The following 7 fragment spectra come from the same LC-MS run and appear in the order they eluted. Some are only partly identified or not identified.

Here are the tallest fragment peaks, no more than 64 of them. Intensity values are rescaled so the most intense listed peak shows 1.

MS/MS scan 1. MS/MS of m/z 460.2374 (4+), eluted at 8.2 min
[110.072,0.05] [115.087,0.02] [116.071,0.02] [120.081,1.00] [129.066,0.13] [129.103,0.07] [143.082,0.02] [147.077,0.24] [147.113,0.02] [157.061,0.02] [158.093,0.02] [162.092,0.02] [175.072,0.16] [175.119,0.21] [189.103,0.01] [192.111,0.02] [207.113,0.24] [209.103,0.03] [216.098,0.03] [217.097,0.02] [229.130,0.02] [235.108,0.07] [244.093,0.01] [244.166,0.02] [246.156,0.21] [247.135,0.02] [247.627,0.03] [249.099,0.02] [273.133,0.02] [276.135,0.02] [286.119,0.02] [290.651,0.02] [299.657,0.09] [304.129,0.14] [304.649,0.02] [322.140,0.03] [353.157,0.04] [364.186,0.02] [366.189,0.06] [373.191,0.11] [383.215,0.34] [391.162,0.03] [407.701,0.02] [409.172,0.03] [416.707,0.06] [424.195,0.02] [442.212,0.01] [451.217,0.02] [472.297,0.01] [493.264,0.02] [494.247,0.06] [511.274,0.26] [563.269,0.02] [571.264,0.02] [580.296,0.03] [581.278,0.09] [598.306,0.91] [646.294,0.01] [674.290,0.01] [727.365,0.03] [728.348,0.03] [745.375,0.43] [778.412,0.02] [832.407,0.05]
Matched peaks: 120.081 [imm(F)]; 598.306 [y5+]; 745.375 [y6+]; 383.215 [y3+]; 511.274 [y4+]; 207.113 [internal-SF-CO]; 147.077 [internal-SS-CO]; 246.156 [y2+]; 175.119 [y1+]; 175.072 [internal-SS]; 304.129 [internal-SSF-H2O]; 373.191 [y6++]; 299.657 [y5++]; 581.278 [y5-NH3+]; 235.108 [internal-SF]; 416.707 [y7++]; 494.247 [y4-NH3+]; 366.189 [y3-NH3+]; 832.407 [y7+]; 110.072 [imm(H)]; 353.157 [internal-SQH]; 247.627 [y4-NH3++]; 728.348 [y6-NH3+]; 580.296 [y5-H2O+]; 322.140 [internal-SSF]; 209.103 [internal-HA]; 727.365 [y6-H2O+]; 216.098 [internal-SQ]; 409.172 [internal-SSFS]; 407.701 [y7-H2O++]; 493.264 [y4-H2O+]; 192.111 [y3++]; 158.093 [y1-NH3+]; 424.195 [internal-SQHA]; 157.061 [internal-SS-H2O]; 217.097 [internal-SF-H2O]; 229.130 [y2-NH3+]; 451.217 [y8-H2O++]; 364.186 [y6-H2O++]; 290.651 [y5-H2O++]
Best candidate: KLESSESRSSFSQHAR at M+2 (confidence 90%)
Bond coverage: 7 of 15

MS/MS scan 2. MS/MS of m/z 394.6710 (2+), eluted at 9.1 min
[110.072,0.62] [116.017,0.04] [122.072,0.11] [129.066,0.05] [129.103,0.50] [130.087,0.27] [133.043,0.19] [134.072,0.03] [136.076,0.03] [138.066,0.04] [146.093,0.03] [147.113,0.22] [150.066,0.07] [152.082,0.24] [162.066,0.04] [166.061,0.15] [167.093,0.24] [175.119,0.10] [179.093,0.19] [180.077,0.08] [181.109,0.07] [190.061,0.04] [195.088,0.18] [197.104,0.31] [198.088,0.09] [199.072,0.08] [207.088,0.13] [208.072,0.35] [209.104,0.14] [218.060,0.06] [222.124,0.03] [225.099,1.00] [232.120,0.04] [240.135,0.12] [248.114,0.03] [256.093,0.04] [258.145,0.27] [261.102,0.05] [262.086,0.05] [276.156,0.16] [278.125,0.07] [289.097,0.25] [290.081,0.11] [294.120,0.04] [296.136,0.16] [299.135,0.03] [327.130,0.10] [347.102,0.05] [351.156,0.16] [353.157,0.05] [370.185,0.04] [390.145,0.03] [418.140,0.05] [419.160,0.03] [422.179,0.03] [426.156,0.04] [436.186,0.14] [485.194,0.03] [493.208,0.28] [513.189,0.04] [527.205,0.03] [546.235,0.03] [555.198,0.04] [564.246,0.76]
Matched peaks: 225.099 [b2+]; 564.246 [y5+]; 110.072 [imm(H)]; 129.103 [y1-H2O+]; 197.104 [a2+]; 493.208 [y4+]; 130.087 [y1-NH3+]; 258.145 [y2-H2O+]; 289.097 [internal-AGC(+57.02)]; 147.113 [y1+]; 133.043 [imm(C(cam))]; 351.156 [y6++]; 296.136 [b3+]; 276.156 [y2+]; 209.104 [internal-HA]; 436.186 [y3+]; 207.088 [b2-H2O+]; 290.081 [internal-C(+57.02)E]; 278.125 [b3-H2O+]; 181.109 [internal-HA-CO]; 218.060 [internal-GC(+57.02)]; 418.140 [internal-AGC(+57.02)E]; 129.066 [internal-AG]; 347.102 [internal-GC(+57.02)E]; 353.157 [b4+]; 262.086 [internal-C(+57.02)E-CO]; 426.156 [internal-HAGC(+57.02)]; 513.189 [b5+]; 419.160 [y3-NH3+]; 546.235 [y5-H2O+]; 485.194 [a5+]
Best candidate: SHAGC(+57.02)EK (confidence 99%)
Bond coverage: 6 of 6

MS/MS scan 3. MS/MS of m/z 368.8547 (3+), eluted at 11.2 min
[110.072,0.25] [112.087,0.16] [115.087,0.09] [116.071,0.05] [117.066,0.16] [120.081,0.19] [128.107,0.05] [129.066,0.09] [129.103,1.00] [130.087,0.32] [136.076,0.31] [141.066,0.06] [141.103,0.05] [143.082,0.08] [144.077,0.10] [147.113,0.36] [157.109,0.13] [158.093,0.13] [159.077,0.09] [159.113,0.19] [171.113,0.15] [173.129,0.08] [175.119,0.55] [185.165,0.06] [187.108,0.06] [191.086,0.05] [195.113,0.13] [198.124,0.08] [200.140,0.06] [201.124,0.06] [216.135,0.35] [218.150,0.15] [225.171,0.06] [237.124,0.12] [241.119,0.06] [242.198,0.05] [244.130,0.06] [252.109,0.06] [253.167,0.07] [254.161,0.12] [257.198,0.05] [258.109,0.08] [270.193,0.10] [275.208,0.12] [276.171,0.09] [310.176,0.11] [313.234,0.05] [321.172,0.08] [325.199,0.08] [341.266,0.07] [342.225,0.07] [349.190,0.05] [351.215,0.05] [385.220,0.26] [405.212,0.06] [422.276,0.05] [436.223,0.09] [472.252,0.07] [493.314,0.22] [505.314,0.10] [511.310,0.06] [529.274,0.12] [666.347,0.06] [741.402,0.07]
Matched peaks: 129.103 [y1-H2O+]; 147.113 [y1+]; 130.087 [y1-NH3+]; 385.220 [b3+]; 112.087 [imm(R-NH3)]; 218.150 [y2+]; 529.274 [b5+]; 270.193 [b2+]; 436.223 [y4+]; 253.167 [b2-NH3+]; 472.252 [b4+]; 201.124 [y2-NH3+]; 200.140 [y2-H2O+]; 349.190 [y3+]; 242.198 [a2+]
Best candidate: RLDSGS(-18.01)ASMAK (confidence 80%); else RLDSGSAS(-18.01)MAK (confidence 5%)

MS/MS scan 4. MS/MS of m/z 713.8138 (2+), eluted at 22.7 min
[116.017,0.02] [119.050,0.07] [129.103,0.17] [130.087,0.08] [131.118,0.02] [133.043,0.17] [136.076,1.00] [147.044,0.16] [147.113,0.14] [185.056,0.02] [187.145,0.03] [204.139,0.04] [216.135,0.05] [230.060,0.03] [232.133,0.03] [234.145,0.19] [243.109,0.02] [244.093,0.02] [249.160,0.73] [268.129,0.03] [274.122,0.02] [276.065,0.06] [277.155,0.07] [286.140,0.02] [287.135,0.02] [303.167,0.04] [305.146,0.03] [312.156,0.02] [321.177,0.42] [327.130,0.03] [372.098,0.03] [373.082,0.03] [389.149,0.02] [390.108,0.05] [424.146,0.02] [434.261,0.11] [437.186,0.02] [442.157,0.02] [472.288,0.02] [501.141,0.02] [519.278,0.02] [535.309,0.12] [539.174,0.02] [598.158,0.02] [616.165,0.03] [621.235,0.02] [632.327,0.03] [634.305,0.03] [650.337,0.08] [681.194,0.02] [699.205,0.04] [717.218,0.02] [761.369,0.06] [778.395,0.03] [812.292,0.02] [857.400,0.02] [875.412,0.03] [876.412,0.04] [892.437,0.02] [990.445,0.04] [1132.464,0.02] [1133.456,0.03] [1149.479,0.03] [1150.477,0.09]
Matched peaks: -
Best candidate: unidentified

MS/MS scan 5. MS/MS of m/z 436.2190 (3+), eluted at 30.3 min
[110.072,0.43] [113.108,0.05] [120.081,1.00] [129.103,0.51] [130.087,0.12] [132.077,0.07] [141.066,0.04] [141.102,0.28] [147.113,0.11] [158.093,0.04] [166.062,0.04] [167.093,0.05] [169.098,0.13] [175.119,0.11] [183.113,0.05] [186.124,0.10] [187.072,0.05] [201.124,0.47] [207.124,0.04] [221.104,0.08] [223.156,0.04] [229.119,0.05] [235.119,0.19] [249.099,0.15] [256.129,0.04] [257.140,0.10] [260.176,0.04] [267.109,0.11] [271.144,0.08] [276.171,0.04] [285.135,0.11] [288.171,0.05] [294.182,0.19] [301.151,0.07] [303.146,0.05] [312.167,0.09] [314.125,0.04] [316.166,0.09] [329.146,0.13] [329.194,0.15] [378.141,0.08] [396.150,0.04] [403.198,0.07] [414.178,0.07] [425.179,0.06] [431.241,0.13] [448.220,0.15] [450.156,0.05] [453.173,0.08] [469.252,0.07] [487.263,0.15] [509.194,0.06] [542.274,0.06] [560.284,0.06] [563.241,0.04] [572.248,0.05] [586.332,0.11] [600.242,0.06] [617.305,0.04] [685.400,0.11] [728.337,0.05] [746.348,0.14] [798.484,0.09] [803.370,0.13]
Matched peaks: -
Best candidate: not identified

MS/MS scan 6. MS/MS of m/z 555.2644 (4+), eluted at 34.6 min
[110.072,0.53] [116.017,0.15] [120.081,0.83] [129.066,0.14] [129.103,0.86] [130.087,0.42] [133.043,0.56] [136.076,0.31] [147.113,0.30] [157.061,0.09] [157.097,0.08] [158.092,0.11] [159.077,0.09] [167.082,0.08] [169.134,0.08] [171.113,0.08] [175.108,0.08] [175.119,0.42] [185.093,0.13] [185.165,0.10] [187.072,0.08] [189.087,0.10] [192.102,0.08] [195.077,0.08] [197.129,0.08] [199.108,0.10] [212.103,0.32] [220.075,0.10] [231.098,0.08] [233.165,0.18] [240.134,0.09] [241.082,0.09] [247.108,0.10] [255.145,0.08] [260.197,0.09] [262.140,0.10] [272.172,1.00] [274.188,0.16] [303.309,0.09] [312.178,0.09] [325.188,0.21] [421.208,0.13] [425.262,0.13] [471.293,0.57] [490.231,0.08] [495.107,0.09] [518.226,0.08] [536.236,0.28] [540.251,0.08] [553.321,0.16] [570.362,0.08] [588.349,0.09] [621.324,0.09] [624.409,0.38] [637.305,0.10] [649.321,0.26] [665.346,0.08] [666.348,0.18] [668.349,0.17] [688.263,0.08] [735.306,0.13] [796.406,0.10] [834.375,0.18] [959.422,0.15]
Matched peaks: 133.043 [a1+]; 110.072 [imm(H)]; 175.119 [y1+]; 668.349 [y5+]; 553.321 [y4+]; 425.262 [y3+]; 158.092 [y1-NH3+]; 796.406 [y6+]; 220.075 [a2+]; 312.178 [y2+]
Best candidate: C(+57.02)SSEGAHLEHAELQDQLHR at M+1 (confidence 90%)
Bond coverage: 6 of 18

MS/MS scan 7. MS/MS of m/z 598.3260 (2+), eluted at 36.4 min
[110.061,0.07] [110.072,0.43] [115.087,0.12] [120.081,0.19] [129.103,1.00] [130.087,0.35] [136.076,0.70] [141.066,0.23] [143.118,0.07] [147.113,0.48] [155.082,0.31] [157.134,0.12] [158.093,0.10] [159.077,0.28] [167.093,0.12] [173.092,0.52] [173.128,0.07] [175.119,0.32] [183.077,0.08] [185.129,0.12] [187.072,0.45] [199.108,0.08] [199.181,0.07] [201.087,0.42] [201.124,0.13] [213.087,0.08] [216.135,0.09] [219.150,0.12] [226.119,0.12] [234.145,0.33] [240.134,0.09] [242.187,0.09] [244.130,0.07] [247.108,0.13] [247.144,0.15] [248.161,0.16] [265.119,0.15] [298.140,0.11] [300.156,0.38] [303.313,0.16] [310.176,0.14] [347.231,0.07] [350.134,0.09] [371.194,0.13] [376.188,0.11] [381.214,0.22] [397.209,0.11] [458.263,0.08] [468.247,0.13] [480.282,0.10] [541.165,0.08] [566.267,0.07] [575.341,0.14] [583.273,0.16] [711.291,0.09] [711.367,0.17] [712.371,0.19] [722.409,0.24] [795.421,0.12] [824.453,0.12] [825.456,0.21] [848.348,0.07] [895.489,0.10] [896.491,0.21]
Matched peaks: 129.103 [y1-H2O+]; 136.076 [imm(Y)]; 147.113 [y1+]; 187.072 [b2+]; 300.156 [b3+]; 130.087 [y1-NH3+]; 234.145 [y2+]; 159.077 [a2+]; 896.491 [y8+ 13C]; 825.456 [y7+ 13C]; 712.371 [y6+ 13C]; 711.367 [y6+]; 583.273 [y5+]; 468.247 [y4+]; 371.194 [b4+]; 824.453 [y7+]; 397.209 [y3+]; 895.489 [y8+]; 350.134 [internal-DAY]; 216.135 [y2-H2O+]
Best candidate: GELALKDAYSK at M+1 (confidence 99%)
Bond coverage: 9 of 10

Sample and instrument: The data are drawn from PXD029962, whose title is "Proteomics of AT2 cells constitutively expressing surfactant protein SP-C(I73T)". Sample from Mus musculus. AT2 cells isolated, proteins extracted by MPLEx, reduced, alkylated, trypsin digested, C18 desalted; nanoLC (70 cm C18) on Q Exactive HF-X, data-dependent HCD, label-free. The sample: strain: C57BL/6J; material: isolated lung alveolar type 2 cells; genotype: Sftpc I73T knock-in with Emc3 deletion in AT2 cells (I73T/CreERT;Emc3 flox/flox). The peptides come from proteins digested with trypsin. The peptide ions were fragmented by HCD.